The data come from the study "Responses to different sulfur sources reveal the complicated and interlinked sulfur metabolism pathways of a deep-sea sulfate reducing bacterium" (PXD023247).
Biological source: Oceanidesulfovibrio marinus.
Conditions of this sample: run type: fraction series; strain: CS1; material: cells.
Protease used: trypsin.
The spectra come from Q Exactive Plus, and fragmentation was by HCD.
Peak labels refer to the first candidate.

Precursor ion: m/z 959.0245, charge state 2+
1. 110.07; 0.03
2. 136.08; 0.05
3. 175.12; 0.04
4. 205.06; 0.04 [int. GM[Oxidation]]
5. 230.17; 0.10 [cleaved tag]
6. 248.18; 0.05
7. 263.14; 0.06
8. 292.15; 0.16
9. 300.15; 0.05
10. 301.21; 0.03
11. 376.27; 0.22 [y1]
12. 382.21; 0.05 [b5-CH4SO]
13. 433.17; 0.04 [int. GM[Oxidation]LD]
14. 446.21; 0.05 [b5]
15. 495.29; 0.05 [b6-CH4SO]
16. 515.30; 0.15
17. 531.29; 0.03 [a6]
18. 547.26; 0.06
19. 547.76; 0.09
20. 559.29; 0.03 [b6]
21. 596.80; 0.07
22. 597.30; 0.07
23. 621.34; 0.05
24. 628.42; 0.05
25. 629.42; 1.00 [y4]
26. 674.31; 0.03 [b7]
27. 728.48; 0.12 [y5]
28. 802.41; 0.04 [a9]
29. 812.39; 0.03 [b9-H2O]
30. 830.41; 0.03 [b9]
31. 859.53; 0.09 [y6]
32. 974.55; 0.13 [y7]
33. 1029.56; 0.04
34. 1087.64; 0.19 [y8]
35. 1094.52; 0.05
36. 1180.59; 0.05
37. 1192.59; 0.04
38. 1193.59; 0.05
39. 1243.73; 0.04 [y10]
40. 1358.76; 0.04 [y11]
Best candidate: AGIGM[Oxidation]LDGVLDMVPGVK[TMT6plex]
Match confidence: confident, 99%
Mods: oxidation on M5 and a TMT 6/10/11-plex tag on K17; Mass error: +1.6 ppm; Intensity explained: 66%; Cleavages seen: 9 of 16; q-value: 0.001; Protein: Uracil phosphoribosyltransferase (upp, A0A6P1ZEZ9); Taxon: Oceanidesulfovibrio marinus; Observed mass: 1916.034 Da; Stretches of unproven order: A1-M5, G8-V9, P14-V16